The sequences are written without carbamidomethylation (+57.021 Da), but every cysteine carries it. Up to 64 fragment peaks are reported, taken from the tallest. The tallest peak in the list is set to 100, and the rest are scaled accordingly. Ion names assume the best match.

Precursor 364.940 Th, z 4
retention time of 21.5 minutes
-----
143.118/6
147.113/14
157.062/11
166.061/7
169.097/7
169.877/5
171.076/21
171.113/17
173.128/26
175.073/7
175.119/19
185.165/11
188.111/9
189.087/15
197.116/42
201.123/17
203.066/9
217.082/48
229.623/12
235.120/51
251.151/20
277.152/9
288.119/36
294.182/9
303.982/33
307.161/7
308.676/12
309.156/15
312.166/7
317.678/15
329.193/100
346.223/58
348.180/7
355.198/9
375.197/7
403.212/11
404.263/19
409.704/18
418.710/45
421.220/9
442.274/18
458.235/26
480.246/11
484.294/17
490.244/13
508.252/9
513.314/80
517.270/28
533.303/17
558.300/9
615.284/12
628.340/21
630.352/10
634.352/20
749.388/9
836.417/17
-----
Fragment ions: 147.113 [y1], 235.120 [b2], 308.676 [y5-H2O^2+], 317.678 [y5^2+], 375.197 [y6^2+], 403.212 [b4-H2O], 404.263 [y3], 409.704 [y7-H2O^2+], 418.710 [y7^2+], 421.220 [b4], 490.244 [b5-H2O], 508.252 [b5], 533.303 [y4], 634.352 [y5], 749.388 [y6], 836.417 [y7]
Peptide matches: {"PHSVSLSDTETRK": "confident"}
Formula: C60H101N19O23
Monoisotopic mass: 1455.7318 Da
Explained intensity: 26%
Bonds covered: 9 of 12
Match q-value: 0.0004
Protein: Vesicle-associated membrane protein-associated protein A (VAPA, Q0VCY1)
Protein's organism: Bos taurus
Residues whose order the peaks leave open: P1-H2, S3-V4, T11-R12

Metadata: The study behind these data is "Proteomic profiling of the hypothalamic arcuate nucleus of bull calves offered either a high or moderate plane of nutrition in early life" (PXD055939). Species sampled: Bos taurus. Recorded for this sample: material: hypothalamic arcuate nucleus. Protein cleavage by trypsin. Instrument: Q Exactive HF, HCD.